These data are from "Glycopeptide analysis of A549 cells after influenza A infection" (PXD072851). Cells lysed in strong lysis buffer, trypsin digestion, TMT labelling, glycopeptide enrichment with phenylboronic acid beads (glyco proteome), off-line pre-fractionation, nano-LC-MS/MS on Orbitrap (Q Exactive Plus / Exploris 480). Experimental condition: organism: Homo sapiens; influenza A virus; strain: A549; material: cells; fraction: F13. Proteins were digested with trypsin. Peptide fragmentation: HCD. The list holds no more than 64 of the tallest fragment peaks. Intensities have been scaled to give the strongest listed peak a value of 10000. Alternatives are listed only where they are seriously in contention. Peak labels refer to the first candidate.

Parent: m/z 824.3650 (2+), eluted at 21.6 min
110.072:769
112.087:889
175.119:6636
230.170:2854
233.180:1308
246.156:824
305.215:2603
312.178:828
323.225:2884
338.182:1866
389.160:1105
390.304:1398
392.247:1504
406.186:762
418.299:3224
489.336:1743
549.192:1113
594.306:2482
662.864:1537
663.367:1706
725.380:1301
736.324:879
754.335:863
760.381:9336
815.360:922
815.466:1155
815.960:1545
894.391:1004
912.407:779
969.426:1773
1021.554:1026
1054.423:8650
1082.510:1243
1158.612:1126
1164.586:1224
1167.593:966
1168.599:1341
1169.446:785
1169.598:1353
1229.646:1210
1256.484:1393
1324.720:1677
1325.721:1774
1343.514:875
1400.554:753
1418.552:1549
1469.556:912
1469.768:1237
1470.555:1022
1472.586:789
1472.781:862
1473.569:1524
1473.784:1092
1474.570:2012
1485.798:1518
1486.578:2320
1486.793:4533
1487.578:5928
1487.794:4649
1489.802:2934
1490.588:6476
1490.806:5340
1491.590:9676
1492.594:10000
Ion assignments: 175.12 [y1 +R], 246.16 [y2 +A], 406.19 [y3 +C[+57.0215]], 736.32 [y6 +GLC[+57.0215]], 894.39 [y8 +AS], 1054.42 [y9 +C[+57.0215]], 1169.45 [y10 +D], 1256.48 [y11 +S], 392.25 [b1 +[+304.2071]-S], 594.31 [b3 +SD], 754.34 [b4 +C[+57.0215]], 912.41 [b6 +AS], 969.43 [b7 +G], 1082.51 [b8 +L], 389.16 [y3-NH3], 549.19 [y4-NH3], 815.36 [precursor-H2O 2+], 112.09 [imm. R-NH3], 305.22 [intact tag]
Proposed peptide: [+304.2071]-SSDC[+57.0215]ASGLC[+57.0215]C[+57.0215]AR (very high)
Modified residues: a TMTpro tag on the N-terminus, carbamidomethylation on C4, carbamidomethylation on C9 and carbamidomethylation on C10 | Monoisotopic mass: 1646.7136 Da | Backbone bonds with an ion: 10 of 11 | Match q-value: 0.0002 | Protein's organism: Homo sapiens | Residues whose order the peaks leave open: A5-S6